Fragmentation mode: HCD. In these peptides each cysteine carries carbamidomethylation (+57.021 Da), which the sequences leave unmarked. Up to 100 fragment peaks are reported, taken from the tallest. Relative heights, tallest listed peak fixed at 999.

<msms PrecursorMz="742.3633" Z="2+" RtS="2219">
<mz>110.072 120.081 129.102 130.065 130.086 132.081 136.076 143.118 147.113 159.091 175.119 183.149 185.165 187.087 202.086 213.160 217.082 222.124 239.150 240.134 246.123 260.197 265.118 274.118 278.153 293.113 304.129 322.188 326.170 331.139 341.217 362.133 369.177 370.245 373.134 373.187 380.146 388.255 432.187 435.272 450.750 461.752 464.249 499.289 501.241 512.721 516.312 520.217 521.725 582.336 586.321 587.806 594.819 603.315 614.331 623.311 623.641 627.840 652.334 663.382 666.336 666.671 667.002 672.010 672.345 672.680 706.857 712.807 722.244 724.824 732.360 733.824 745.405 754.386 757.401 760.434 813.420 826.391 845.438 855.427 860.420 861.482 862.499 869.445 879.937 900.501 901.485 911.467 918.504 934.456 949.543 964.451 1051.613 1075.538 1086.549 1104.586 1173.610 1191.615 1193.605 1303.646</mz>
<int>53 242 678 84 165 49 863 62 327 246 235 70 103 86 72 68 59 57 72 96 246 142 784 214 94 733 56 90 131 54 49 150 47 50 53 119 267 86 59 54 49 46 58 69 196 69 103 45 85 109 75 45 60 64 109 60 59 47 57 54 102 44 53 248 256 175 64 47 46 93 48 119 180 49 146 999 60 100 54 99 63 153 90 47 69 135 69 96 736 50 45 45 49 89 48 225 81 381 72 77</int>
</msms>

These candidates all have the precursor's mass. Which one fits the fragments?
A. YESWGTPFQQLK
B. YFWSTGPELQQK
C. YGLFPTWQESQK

Best fit: A
Count of matched b and y ions: 12 for A, 4 for B and 1 for C.

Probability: 0.99
Annotation: y6 at 760.434, immonium Y at 136.076, a2 at 265.118, y8 at 918.504, b2 at 293.113, y1-H2O at 129.102, y10 at 1191.615, y1 at 147.113, b3 at 380.146, internal SW-CO at 246.123, immonium W at 159.091, immonium F at 120.081, y9 at 1104.586, internal SW at 274.118, internal PFQQ at 501.241, y1-NH3 at 130.086, y7 at 861.482, b3-H2O at 362.133, y2 at 260.197, y8-H2O at 900.501, internal PFQ at 373.187, internal PFQQL at 614.331, y4 at 516.312, y3 at 388.255, y10-H2O at 1173.610, y4-NH3 at 499.289, y8-NH3 at 901.485, internal ES at 217.082, internal SWGT at 432.187, y5 at 663.382, internal SWG at 331.139, y3-H2O at 370.245, y8-H2O(2+) at 450.750